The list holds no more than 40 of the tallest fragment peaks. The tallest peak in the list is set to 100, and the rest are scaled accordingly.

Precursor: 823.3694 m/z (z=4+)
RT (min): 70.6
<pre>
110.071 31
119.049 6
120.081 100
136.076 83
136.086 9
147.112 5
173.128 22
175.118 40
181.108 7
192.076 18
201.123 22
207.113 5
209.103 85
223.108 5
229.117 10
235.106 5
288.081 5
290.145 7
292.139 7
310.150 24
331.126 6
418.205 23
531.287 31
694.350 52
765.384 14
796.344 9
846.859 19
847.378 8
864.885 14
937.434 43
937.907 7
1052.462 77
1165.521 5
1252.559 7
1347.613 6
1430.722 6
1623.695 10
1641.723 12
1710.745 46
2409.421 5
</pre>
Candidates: {"AHTAAGTADIMSHTFESYFSLDDGAYLQDR": "good, 90%"}
PTMs: none | Molecular formula: C143H208N38O50S | Calculated monoisotopic mass: 3289.4622 Da | Mass error: -4.2 ppm | Explained intensity: 86% | Cleavages seen: 12 of 29 | From protein: Alcohol dehydrogenase iron-type/glycerol dehydrogenase GldA domain-containing protein (HMPREF9195_02382, A0AA87TDX6) | Residues the ladder does not order: A1-H2, A4-E16, Y18-L21, D23-G24
Peak labels:
| m/z | ion |
|---|---|
| 120.08 | imm(F) |
| 209.10 | b2 |
| 136.08 | imm(Y) |
| 1052.46 | y9 |
| 694.35 | y5 |
| 1710.75 | b17-H2O |
| 937.43 | y8 |
| 175.12 | y1 |
| 531.29 | y4 |
| 110.07 | imm(H) |
| 310.15 | b3 |
| 418.21 | y3 |
| 173.13 | internal SL-CO |
| 201.12 | internal SL |
| 765.38 | y6 |
| 864.89 | b17^2+ |
| 1641.72 | b16 |
| 229.12 | internal DI |
| 292.14 | b3-H2O |
| 290.15 | y2 |
| 181.11 | a2 |
| 1347.61 | b14-H2O |
| 207.11 | internal FS-CO |
| 288.08 | internal DDG |
| 235.11 | internal FS |

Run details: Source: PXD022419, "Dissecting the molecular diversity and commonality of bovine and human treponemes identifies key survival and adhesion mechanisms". Digestion was done with trypsin. Acquisition instrument: Q Exactive.